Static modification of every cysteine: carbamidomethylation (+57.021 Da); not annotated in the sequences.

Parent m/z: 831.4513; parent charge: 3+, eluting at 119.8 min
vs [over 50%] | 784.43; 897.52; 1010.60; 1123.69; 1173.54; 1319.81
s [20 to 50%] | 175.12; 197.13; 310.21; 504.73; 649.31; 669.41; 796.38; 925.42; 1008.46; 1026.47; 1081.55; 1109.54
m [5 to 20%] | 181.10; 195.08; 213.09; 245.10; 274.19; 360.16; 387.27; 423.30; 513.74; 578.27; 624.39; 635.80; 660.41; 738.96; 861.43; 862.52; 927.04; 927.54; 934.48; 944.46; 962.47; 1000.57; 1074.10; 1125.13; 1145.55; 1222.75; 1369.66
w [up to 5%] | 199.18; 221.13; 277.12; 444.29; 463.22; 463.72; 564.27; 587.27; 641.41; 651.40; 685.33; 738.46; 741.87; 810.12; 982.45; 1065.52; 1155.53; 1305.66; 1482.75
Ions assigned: 1319.81 = y12 | 897.52 = y8 | 1010.60 = y9 | 1123.69 = y10 | 784.43 = y7 | 1173.54 = b9 | 669.41 = y6 | 1008.46 = b8-H2O | 1026.47 = b8 | 175.12 = y1 | 197.13 = internal PV | 649.31 = b5 | 310.21 = internal PVL | 1109.54 = b9-CH4SO | 925.42 = b7 | 796.38 = b6 | 504.73 = b8-H2O++ | 1222.75 = y11 | 578.27 = b9-H2O++ | 274.19 = y2 | 513.74 = b8++ | 1145.55 = a9 | 962.47 = b8-CH4SO | 660.41 = y12++ | 861.43 = b7-CH4SO | 423.30 = internal PVLL | 1369.66 = b11 | 635.80 = b10++ | 245.10 = internal M[+15.9949]P | 387.27 = y3 | 810.12 = precursor-CH4SO+++ | 685.33 = b11++ | 1482.75 = b12 | 1305.66 = b11-CH4SO | 463.72 = b7++ isotope | 444.29 = y4 | 463.22 = b7++ | 277.12 = internal FE | 587.27 = b9++ | 741.87 = b12++ | 1155.53 = b9-H2O | 651.40 = internal PVLLLD
ID: RM[+15.9949]PTFFETFPVLLLDKD[-18.0106]GIVR (0.45); else anything else (0.55)
Neutral mass: 2491.332 Da

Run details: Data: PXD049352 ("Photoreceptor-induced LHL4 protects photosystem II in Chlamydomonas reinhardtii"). Sample organism: Chlamydomonas reinhardtii. Digested with trypsin. What were the spectra measured on? Orbitrap Exploris 480.